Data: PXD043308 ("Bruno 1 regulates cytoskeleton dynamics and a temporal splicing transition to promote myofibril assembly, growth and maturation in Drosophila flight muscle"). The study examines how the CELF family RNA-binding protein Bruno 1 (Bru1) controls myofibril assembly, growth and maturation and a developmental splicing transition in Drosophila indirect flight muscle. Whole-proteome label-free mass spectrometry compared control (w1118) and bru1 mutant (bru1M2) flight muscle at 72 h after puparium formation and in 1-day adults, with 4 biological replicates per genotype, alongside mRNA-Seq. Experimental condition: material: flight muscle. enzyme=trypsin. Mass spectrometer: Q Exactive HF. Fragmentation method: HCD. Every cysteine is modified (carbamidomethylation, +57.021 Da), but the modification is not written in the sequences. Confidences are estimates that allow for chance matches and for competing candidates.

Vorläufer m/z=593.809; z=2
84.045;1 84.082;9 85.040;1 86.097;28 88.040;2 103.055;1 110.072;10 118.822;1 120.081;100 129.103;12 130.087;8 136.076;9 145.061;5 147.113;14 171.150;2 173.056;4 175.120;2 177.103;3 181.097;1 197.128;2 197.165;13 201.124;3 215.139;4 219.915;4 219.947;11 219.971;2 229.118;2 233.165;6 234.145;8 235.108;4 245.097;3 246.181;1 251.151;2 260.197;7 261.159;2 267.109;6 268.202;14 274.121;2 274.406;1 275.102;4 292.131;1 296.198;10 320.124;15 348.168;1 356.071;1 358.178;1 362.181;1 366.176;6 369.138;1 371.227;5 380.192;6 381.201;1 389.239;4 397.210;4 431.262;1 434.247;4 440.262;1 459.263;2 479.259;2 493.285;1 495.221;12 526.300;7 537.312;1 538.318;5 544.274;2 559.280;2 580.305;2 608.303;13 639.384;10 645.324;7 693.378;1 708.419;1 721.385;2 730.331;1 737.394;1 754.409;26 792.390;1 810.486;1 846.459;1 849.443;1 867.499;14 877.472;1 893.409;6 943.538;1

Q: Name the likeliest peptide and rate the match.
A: DGFIDLHELK
Conf.: confident

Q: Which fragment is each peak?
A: imm(E-H2O) (84.045); imm(K-NH3) (84.082); imm(L/I) (86.097); a1 (88.040); imm(H) (110.072); imm(F) (120.081); y1-H2O (129.103); y1-NH3 (130.087); a2 (145.061); y1 (147.113); b2 (173.056); internal ID-CO (201.124); internal ID (229.118); internal FI-CO (233.165); internal LH (251.151); y2 (260.197); internal FI (261.159); internal HE (267.109); a3 (292.131); b3 (320.124); internal LHE-H2O (362.181); internal DLH (366.176); y3-H2O (371.227); internal LHE (380.192); y3 (389.239); y7^2 (434.247); internal IDLH (479.259); internal DLHE (495.221); y4 (526.300); y5 (639.384); y6 (754.409); y7 (867.499)